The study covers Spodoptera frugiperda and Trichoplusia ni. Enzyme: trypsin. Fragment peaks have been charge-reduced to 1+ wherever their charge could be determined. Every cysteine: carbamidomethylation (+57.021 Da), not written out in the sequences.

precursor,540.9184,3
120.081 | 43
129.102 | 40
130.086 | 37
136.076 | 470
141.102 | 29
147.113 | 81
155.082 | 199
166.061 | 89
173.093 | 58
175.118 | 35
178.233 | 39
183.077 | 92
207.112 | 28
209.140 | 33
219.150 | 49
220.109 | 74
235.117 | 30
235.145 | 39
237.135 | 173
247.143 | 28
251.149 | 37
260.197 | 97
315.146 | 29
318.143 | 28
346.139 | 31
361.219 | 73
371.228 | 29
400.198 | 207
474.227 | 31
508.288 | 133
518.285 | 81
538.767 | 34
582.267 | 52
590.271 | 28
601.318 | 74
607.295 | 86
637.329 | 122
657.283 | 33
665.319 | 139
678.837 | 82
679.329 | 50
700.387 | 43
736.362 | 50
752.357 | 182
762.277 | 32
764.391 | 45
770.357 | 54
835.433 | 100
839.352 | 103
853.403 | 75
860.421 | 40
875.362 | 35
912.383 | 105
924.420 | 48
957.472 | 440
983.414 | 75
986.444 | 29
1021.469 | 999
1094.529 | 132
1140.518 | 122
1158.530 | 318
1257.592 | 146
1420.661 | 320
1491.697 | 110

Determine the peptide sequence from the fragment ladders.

The precursor at m/z 540.9184, charge 3+, has a neutral mass of 1619.733 Da.

y series | from C-terminus | start H2O + H+ (19.018):
y1 147.113: +128.095 = K
y2 260.197: +113.084 = L/I
y4 518.285: +258.088 = possibly E + E
y5 665.319: +147.034 = M(+15.99)
y6 764.391: +99.072 = V
y7 924.420: +160.029 = C(+57.02)
y8 1021.469: +97.049 = P
y9 1158.530: +137.061 = H
y10 1257.592: +99.062 = V
y11 1420.661: +163.069 = Y
y12 1491.697: +71.036 = A
From: last y ion; to: whole peptide (MH+); difference: 129.04 = E

Result: EAYVHPCVM(ox)[258.088 Da]LK, incomplete where a mass is shown. I and L are not distinguished.

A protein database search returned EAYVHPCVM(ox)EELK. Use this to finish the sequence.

The gap of 258.088 is EE, calculated 258.085.
Peptide mass: 1619.732 Da (calculated).

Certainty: high
Identified fragments: 147.113 y1 +K; 260.197 y2 +L; 518.285 y4 +EE; 665.319 y5 +M(ox); 764.391 y6 +V; 924.420 y7 +C; 1021.469 y8 +P; 1158.530 y9 +H; 1257.592 y10 +V; 1420.661 y11 +Y; 474.227 y11+++; 1491.697 y12 +A; 129.102 y1-H2O; 130.086 y1-NH3; 371.228 y3-H2O; 601.318 y5-CH4SO; 700.387 y6-CH4SO; 860.421 y7-CH4SO; 957.472 y8-CH4SO; 1094.529 y9-CH4SO; 1140.518 y9-H2O; 183.077 b2-H2O; 346.139 b3-H2O; 582.267 b5-H2O; 839.352 b7-H2O; 173.093 a2; 209.140 int VH-CO; 235.117 int HP; 237.135 int VH; 400.198 int YVH; 762.277 int PCVM(ox)EE; 136.076 Y immonium